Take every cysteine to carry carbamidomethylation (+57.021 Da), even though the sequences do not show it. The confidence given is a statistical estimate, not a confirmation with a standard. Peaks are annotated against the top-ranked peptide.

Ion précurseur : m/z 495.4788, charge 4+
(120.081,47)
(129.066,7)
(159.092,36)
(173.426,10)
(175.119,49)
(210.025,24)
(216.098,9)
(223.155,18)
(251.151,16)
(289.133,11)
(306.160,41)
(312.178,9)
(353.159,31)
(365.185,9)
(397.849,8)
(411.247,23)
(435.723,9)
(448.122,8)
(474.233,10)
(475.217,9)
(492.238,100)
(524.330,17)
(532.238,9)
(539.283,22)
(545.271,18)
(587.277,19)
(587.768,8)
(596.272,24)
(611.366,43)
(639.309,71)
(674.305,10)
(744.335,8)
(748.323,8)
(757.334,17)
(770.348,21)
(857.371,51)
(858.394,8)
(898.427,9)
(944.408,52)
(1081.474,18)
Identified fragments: 120.08 imm. F, 159.09 imm. W, 175.12 y1, 216.10 b2, 223.16 internal HI-CO, 251.15 internal HI, 289.13 y2-NH3, 306.16 y2, 353.16 b3, 475.22 y3-NH3, 492.24 y3, 532.24 y8-H2O^2, 596.27 b11-H2O^2, 639.31 y4, 744.34 b13^2, 748.32 y12-H2O^2, 757.33 y12^2, 770.35 y5, 857.37 y6, 898.43 b8, 944.41 y7, 1081.47 y8
Peptide matches:
#1 TNHIHTGHHSSMFWMR	99%
Modifications: none
Chemical formula: C86H123N29O22S2
Theoretical neutral mass: 1977.8839 Da
Backbone bonds with an ion: 11 of 15
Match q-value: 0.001
Protein: Protein arginine N-methyltransferase 5 (PRMT5, O14744)
Observed mass: 1977.886 Da
Specificity: one end was not made by the enzyme
Order taken from the database: T1-N2, H5-H8

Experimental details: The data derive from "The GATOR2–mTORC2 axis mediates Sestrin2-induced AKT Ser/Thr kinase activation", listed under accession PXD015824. In terms of species, the sample is from Homo sapiens. Sample conditions: strain: HepG2; material: cell lysate; extract: anti-Flag pull-down; time: 24 h after adenovirus. Proteolysis: trypsin. Fragmentation was carried out by HCD, with Orbitrap Fusion as the instrument.